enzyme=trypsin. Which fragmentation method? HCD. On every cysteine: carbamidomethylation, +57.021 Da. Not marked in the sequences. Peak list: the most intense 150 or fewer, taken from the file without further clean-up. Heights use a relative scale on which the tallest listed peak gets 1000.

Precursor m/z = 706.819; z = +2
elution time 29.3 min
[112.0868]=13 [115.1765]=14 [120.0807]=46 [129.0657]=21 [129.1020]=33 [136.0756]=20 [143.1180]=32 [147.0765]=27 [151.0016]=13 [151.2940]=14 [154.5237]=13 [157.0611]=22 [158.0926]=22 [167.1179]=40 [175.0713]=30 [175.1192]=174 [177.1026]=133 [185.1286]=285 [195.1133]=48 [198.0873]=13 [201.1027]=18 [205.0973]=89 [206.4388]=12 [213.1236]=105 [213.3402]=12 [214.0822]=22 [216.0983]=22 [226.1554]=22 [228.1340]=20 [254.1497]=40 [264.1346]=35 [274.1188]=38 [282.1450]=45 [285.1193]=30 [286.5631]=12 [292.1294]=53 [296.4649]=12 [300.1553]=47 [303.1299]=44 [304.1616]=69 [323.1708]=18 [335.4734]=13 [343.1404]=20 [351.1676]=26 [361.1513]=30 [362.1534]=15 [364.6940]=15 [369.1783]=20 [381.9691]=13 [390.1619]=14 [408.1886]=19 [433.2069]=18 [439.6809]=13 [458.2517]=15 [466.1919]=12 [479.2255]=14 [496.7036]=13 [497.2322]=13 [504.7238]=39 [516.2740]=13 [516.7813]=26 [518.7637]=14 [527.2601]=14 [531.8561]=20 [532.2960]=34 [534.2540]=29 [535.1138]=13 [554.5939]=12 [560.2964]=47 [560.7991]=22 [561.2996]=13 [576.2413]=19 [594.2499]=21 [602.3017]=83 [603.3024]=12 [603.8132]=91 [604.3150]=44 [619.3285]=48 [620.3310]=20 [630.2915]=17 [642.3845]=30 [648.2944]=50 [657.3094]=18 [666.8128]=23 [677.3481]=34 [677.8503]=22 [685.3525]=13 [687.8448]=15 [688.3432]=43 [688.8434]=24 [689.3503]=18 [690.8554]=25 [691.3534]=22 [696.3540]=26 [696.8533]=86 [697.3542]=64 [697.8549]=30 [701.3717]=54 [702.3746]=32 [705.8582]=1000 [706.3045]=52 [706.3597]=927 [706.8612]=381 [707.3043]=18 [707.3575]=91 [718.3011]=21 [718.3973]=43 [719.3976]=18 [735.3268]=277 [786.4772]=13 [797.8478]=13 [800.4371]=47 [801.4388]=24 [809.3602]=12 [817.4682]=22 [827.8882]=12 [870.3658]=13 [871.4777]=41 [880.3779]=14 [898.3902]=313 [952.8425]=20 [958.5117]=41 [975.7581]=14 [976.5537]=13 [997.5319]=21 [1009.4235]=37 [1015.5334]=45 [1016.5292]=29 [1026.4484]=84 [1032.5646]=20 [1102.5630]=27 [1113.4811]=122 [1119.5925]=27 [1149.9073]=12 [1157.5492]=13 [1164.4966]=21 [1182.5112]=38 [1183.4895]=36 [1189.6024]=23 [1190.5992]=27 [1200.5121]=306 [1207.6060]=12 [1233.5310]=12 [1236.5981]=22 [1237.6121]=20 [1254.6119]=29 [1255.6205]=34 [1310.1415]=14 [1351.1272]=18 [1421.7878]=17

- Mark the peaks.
  m/z 175.1192: y1 +R
m/z 304.1616: y2 +E
m/z 433.2069: y3 +E
m/z 534.2540: y4 +T
m/z 648.2944: y5 +N
m/z 735.3268: y6 +S
m/z 898.3902: y7 +Y
m/z 1026.4484: y8 +Q
m/z 1113.4811: y9 +S
m/z 1200.5121: y10 +S
m/z 213.1236: b2 +[Acetyl]-GI
m/z 300.1553: b3 +S
m/z 158.0926: y1-NH3
m/z 718.3011: y6-NH3
m/z 880.3779: y7-H2O
m/z 1009.4235: y8-NH3
m/z 504.7238: y8-H2O++
m/z 1182.5112: y10-H2O
m/z 1183.4895: y10-NH3
m/z 195.1133: b2-H2O
m/z 282.1450: b3-H2O
m/z 369.1783: b4-H2O
m/z 497.2322: b5-H2O
m/z 185.1286: a2
m/z 147.0765: internal-SS-CO
m/z 157.0611: internal-SS-H2O
m/z 175.0713: internal-SS
m/z 198.0873: internal-SQ-H2O
m/z 216.0983: internal-SQ
m/z 264.1346: internal-QY-CO
m/z 285.1193: internal-SSQ-H2O
m/z 292.1294: internal-QY
m/z 303.1299: internal-SSQ
m/z 466.1919: internal-SSQY
m/z 112.0868: immonium R-NH3
m/z 136.0756: immonium Y

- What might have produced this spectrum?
  #1 [Acetyl]-GISSQYSNTEER (confident)

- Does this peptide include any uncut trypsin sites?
  No.